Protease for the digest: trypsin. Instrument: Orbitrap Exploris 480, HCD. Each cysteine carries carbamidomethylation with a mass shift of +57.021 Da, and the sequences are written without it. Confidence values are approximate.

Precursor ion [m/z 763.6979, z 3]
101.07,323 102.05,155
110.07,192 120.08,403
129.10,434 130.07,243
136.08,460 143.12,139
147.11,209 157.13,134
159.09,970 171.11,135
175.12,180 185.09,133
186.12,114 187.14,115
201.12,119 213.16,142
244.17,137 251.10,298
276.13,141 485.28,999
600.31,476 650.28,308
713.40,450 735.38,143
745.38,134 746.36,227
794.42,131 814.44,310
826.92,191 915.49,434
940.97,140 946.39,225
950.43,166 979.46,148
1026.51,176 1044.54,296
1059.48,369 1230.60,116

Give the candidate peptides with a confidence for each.
GLGEM[Oxidation]NAEQLWETTLDPNVR [0.99]

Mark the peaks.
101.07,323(Imm-Q) 102.05,155(Imm-E)
110.07,192(n/a) 120.08,403(n/a)
129.10,434(n/a) 130.07,243(n/a)
136.08,460(n/a) 143.12,139(a_2)
147.11,209(n/a) 157.13,134(n/a)
159.09,970(Imm-W) 171.11,135(b_2)
175.12,180(y_1) 185.09,133(n/a)
186.12,114(n/a) 187.14,115(n/a)
201.12,119(n/a) 213.16,142(n/a)
244.17,137(n/a) 251.10,298(n/a)
276.13,141(n/a) 485.28,999(y_4)
600.31,476(y_5) 650.28,308(n/a)
713.40,450(y_6) 735.38,143(n/a)
745.38,134(n/a) 746.36,227(n/a)
794.42,131(n/a) 814.44,310(y_7)
826.92,191(n/a) 915.49,434(y_8)
940.97,140(n/a) 946.39,225(b_9)
950.43,166(n/a) 979.46,148(n/a)
1026.51,176(y_9-H2O) 1044.54,296(y_9)
1059.48,369(b_10) 1230.60,116(y_10)

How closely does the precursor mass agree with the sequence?
Calc. m/z 763.6987, error -1.1 ppm.

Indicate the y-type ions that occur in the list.
y1, y4, y5, y6, y7, y8, y9 and y10.